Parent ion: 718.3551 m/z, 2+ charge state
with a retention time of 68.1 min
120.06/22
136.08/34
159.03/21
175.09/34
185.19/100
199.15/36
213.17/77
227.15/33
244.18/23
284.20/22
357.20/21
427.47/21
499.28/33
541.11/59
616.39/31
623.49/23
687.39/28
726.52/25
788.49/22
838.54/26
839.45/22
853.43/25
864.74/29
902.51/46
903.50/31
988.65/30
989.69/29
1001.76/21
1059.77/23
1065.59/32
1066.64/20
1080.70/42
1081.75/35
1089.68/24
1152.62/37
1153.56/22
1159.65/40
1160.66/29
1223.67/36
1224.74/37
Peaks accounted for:
| m/z | ion |
|---|---|
| 175.09 | y1 |
| 616.39 | y4 |
| 687.39 | y5 |
| 788.49 | y6 |
| 902.51 | y7 |
| 1065.59 | y8 |
| 1152.62 | y9 |
| 1223.67 | y10 |
| 213.17 | b2 |
| 284.20 | b3 |
| 185.19 | a2 |
| 120.06 | imm(F) |
| 136.08 | imm(Y) |
| 903.50 | y7 isotope |
| 1066.64 | y8 isotope |
| 1153.56 | y9 isotope |
Top hit: VLASYNTAM(ox)FFR, probability 99%
Modifications: oxidation on M9 | Chemical formula: C66H98N16O18S | Mass error: -0.6 ppm | Share of listed intensity explained: 46% | Source protein: Transmembrane protein (TGME49_229920, A0A125YS26) | Species: Toxoplasma gondii | Residues whose order the peaks leave open: V1-L2, M9-F11

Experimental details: Sampled organism(s): Toxoplasma gondii. Protease for the digest: trypsin. Acquired on Orbitrap Eclipse. Fragment masses are of low resolution, good to about 0.5 m/z.